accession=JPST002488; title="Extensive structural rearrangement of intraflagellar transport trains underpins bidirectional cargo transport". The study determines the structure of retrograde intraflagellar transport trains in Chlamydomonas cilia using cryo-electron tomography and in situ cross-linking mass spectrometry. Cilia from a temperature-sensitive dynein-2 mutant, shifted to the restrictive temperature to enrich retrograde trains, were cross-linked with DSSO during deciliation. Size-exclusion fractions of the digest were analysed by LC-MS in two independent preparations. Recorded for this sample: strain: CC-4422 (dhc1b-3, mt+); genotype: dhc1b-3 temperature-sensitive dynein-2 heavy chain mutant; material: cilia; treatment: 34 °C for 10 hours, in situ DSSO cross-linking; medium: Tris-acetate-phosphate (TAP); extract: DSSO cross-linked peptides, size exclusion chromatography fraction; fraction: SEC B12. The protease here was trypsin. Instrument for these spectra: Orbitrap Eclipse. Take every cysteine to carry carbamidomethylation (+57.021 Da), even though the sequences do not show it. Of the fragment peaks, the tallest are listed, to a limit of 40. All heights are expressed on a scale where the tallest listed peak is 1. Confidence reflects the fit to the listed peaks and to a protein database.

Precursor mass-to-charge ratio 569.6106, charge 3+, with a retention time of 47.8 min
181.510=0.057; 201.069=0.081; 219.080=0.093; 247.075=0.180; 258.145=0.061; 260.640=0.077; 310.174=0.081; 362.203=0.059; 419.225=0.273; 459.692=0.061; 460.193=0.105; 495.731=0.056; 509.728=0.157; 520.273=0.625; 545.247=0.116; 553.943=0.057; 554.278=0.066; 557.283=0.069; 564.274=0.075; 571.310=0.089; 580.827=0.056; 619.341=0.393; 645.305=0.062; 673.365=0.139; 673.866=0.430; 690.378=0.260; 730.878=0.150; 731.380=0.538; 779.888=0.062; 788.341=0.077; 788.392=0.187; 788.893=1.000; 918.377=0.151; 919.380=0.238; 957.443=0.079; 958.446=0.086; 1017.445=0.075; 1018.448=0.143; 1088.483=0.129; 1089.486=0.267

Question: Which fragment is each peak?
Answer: 362.203 = y3; 419.225 = y4; 520.273 = y5; 260.640 = y5++; 619.341 = y6; 310.174 = y6++; 690.378 = y7; 673.365 = y12++; 730.878 = y13++; 788.392 = y14++; 247.075 = b2; 918.377 = b7; 459.692 = b7++; 1017.445 = b8; 1088.483 = b9; 258.145 = y2-NH3; 219.080 = a2; 557.283 = internal-DWRV

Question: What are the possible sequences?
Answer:
  MDDWRVDVAVTGSQK - 0.99

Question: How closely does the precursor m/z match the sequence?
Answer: Error in ppm: +0.4 (calculated m/z 569.6104).

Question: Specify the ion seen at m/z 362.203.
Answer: The peak at m/z 362.203 belongs to y3, i.e. the last 3 residues (SQK), charge 1+.

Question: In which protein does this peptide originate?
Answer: Aminotransferase class V domain-containing protein (CHLRE_01g005150v5, A8JFY9), residues 230 to 244.

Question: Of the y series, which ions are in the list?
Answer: y3, y4, y5, y6, y7, y12, y13 and y14.